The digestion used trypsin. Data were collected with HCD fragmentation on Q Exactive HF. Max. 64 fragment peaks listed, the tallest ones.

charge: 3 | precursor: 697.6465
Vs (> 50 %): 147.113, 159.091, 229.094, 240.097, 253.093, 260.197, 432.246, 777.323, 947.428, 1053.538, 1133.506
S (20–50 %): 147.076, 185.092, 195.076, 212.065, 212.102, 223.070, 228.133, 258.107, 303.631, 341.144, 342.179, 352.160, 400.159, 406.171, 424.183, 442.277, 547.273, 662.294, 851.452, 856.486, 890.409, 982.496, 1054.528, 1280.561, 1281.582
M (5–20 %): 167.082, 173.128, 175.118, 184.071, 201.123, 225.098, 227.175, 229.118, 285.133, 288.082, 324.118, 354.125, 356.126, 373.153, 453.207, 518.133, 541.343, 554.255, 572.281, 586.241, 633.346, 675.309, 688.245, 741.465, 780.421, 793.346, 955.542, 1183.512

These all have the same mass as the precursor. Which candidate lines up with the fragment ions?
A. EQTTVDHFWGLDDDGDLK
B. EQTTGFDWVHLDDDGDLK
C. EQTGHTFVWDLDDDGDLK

A, namely EQTTVDHFWGLDDDGDLK.

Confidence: 99%
Annotation: 147.113 y1, 159.091 imm. W, 173.128 TV-CO internal, 201.123 TV internal, 225.098 DH-CO internal, 229.118 LD internal, 240.097 b2-H2O, 253.093 DH internal, 258.107 b2, 260.197 y2, 285.133 HF internal, 288.082 DDG internal, 341.144 b3-H2O, 352.160 VDH internal, 400.159 DHF internal, 432.246 y4, 453.207 TVDH internal, 547.273 y5, 586.241 DHFW internal, 662.294 y6, 777.323 y7, 793.346 b7-H2O, 890.409 y8, 947.428 y9, 1133.506 y10, 1183.512 b10-H2O, 1280.561 y11